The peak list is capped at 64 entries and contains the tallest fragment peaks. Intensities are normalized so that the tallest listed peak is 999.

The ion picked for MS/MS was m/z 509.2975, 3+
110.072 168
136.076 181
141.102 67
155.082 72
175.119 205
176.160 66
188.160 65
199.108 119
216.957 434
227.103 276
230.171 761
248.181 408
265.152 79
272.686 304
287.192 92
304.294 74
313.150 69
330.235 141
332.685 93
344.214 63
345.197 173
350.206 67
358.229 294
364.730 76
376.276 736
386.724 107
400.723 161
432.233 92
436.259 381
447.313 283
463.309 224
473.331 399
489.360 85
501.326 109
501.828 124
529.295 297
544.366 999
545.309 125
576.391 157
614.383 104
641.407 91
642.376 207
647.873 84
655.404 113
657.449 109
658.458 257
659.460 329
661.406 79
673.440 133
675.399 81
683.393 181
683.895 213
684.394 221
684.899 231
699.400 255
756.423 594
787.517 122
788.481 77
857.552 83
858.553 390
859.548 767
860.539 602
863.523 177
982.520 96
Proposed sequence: [TMT6plex]-NQGLGGPEPAK[TMT6plex] [99%]
Modified residues: a TMT 6/10/11-plex tag on the N-terminus and a TMT 6/10/11-plex tag on K11; Monoisotopic mass: 1524.8666 Da; Precursor mass error: +2.7 ppm; Share of listed intensity explained: 34%; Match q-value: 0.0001; Species: Rattus norvegicus; Neutral mass: 1524.871 Da; Order taken from the database: Q2-G3, P7-E8
Identified fragments:
y1 +K[TMT6plex]: 376.28
y2 +A: 447.31
y3 +P: 544.37
y3(2+): 272.69
b1 +[TMT6plex]-N: 344.21
b3 +QG: 529.30
b4 +L: 642.38
b5 +G: 699.40
b6 +G: 756.42
b8 +PE: 982.52
y4-H2O: 655.40
a4: 614.38
whole tag: 230.17

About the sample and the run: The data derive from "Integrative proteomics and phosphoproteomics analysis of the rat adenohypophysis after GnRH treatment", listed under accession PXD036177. Species sampled: Rattus norvegicus. Experimental condition: material: adenohypophysis; multiplexed conditions: negative control and GnRH (gonadorelin) treated. Digested with trypsin. Acquisition: HCD on Q Exactive HF.